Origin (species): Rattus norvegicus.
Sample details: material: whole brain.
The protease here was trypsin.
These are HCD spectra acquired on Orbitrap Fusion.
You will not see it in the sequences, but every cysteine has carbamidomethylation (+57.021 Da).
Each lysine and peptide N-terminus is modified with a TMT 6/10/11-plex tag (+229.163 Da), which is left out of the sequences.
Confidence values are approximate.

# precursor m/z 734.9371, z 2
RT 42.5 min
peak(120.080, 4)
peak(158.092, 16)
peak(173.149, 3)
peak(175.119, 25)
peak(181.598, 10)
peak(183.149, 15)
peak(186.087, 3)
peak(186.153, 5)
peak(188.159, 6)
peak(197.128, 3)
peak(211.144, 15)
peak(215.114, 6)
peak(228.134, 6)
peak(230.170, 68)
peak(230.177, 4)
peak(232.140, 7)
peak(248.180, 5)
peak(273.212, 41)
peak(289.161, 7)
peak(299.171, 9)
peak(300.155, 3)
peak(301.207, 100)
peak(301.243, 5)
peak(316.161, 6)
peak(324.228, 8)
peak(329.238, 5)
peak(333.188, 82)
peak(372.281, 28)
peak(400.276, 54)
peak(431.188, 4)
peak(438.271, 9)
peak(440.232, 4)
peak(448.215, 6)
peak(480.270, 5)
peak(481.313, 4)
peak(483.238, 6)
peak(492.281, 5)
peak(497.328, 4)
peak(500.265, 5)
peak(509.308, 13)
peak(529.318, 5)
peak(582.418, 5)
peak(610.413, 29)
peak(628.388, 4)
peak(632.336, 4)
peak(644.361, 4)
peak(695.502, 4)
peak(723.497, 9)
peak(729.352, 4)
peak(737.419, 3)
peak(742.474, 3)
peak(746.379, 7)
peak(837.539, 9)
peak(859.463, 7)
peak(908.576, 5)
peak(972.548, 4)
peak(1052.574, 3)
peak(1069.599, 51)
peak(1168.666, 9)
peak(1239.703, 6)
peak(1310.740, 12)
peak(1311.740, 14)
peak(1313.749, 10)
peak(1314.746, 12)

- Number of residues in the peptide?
  Length: 12 residues.

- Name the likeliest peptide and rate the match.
    AVPLINAIDTGR (confidence 99%)

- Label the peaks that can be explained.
  y1 at 175.119, y2 at 232.140, y3 at 333.188, y4 at 448.215, y6 at 632.336, y7 at 746.379, y8 at 859.463, y9 at 972.548, y10 at 1069.599, y11 at 1168.666, b1 at 301.207, b2 at 400.276, b3 at 497.328, b4 at 610.413, b5 at 723.497, b6 at 837.539, b7 at 908.576, y1-NH3 at 158.092, y2-NH3 at 215.114, y3-NH3 at 316.161, y4-NH3 at 431.188, y7-NH3 at 729.352, y10-NH3 at 1052.574, a1 at 273.212, a2 at 372.281, a4 at 582.418, a5 at 695.502, int. PL-CO at 183.149, int. NA at 186.087, int. VP at 197.128, int. PL at 211.144, int. IN at 228.134, int. INA at 299.171, int. AID at 300.155, int. PLI at 324.228, int. PLIN at 438.271, int. PLINA at 509.308, tag ion at 230.170

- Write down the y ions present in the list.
  y1, y2, y3, y4, y6, y7, y8, y9, y10 and y11.

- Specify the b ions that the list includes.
  b1, b2, b3, b4, b5, b6 and b7.

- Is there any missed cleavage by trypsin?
  Zero missed sites.

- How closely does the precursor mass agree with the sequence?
  Against the calculated m/z of 734.9379, the error is -1.1 ppm.